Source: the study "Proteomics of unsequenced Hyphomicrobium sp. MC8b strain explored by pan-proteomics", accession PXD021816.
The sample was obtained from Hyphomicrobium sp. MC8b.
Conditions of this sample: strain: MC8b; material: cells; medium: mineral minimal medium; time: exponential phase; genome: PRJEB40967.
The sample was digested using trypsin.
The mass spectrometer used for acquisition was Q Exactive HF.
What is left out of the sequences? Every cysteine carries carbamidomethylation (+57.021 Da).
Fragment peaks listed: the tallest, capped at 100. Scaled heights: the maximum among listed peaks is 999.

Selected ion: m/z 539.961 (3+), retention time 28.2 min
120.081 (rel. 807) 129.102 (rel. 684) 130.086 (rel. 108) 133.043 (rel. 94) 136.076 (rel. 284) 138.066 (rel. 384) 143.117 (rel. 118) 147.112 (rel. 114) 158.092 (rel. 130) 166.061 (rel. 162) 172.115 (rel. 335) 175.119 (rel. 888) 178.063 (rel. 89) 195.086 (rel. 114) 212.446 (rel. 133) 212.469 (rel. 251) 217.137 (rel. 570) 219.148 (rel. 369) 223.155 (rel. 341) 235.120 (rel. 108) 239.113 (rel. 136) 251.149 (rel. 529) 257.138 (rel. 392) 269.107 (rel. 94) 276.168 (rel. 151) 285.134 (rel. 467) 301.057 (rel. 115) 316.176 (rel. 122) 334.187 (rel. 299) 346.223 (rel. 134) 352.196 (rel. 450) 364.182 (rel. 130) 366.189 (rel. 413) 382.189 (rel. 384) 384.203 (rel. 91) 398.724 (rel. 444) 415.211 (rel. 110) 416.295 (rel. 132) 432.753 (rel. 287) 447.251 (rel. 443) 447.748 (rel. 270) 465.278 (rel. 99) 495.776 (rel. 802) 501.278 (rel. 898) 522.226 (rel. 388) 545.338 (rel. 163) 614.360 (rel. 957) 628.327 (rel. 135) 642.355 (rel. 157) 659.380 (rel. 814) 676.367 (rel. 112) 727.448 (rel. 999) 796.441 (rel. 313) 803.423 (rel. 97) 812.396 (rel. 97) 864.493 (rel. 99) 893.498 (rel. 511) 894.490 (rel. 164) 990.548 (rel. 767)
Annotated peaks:
175.12 → y1
416.30 → y3
545.34 → y4
659.38 → y5
796.44 → y6
398.72 → y6²⁺
893.50 → y7
447.25 → y7²⁺
990.55 → y8
495.78 → y8²⁺
382.19 → b3
628.33 → b5
158.09 → y1-NH3
642.36 → y5-NH3
364.18 → b3-H2O
217.14 → a2
384.20 → int. HFV
120.08 → imm F
Likeliest peptide: MIHFVPPHNEKIR [0.99]
PTMs: none
Chemical formula: C74H116N22O17S
Intensity explained: 40%
Cleavages seen: 8 of 12
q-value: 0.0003
Residues the ladder does not order: M1-H3, F4-V5, K11-I12